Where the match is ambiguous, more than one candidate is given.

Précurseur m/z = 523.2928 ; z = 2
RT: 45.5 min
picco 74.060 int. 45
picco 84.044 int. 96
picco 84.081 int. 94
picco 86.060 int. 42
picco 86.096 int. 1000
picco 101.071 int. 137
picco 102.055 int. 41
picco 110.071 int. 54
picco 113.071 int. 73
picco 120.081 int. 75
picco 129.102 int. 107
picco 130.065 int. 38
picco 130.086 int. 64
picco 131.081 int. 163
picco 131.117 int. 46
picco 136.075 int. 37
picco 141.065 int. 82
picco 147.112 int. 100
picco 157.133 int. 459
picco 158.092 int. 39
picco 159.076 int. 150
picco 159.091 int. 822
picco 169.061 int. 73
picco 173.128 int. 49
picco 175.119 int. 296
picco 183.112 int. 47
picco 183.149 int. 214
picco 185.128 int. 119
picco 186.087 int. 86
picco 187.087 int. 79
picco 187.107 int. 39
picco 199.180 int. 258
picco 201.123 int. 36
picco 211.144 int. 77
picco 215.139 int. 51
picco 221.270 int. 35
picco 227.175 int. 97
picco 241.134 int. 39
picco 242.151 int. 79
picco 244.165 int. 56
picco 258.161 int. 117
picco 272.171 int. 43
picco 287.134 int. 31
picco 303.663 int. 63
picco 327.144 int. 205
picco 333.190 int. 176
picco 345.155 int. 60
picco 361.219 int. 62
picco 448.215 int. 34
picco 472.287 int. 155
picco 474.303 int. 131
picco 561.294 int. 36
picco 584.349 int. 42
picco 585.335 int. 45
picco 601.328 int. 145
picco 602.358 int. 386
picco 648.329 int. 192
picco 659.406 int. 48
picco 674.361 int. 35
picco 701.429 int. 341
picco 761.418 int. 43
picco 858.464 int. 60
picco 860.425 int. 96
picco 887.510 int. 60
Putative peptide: GTWVQLK(+58.01)R
Assignment confidence: likely
Fragment assignments:
| m/z | ion |
|---|---|
| 86.096 | imm. L/I |
| 159.091 | imm. W |
| 602.358 | y4 |
| 701.429 | y5 |
| 175.119 | y1 |
| 327.144 | b3-18 |
| 131.081 | a2 |
| 159.076 | b2 |
| 101.071 | imm. Q |
| 474.303 | y3 |
| 84.044 | imm. Q-17 |
| 141.065 | b2-18 |
| 242.151 | int QL |
| 361.219 | y2 |
| 345.155 | b3 |
| 887.510 | y6 |
| 585.335 | y4-17 |
| 74.060 | imm. T |
| 584.349 | y4-18 |
| 158.092 | y1-17 |

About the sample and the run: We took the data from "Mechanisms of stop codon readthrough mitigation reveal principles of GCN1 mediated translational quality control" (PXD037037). The study covers Caenorhabditis elegans and Homo sapiens. Digestion was done with trypsin. Mass spectrometer Q Exactive HF, fragmentation HCD.